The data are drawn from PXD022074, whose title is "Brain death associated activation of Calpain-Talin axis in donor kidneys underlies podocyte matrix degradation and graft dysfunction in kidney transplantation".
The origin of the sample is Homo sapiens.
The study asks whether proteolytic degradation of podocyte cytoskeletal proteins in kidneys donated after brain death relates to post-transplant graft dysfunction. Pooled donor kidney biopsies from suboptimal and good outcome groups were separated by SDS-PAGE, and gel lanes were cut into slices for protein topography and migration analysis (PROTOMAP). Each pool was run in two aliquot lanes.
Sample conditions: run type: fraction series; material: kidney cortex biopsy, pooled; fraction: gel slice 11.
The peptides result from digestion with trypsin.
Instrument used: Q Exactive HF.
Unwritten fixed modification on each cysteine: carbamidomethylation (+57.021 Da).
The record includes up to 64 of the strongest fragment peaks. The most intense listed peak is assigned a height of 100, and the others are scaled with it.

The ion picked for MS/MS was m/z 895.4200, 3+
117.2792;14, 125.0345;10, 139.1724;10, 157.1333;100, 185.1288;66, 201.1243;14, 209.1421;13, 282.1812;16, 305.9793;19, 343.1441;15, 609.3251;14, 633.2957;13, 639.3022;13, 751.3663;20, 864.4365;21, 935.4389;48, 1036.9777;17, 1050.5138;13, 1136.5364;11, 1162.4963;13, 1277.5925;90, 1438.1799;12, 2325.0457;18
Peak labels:
a2+	157.1333
b2+	185.1288
int(SL)	201.1243
int(PMN)	343.1441
y5+	609.3251
y11++	639.3022
y8+	935.4389
b10-H2O+	1162.4963
y11+	1277.5925
Likeliest peptide: ALENDPDCKHLIPMNPNDDSLFK selected as M+1
Estimated confidence: 50%
Alternative assignments: ALEN[Deamidated]DPDCKHLIPMNPNDDSLFK (5%); something unlisted (45%)
A deamidated peptide is hard to tell from a heavier isotope of the unmodified one.
Precursor neutral mass: 2683.238 Da (M+1 peak)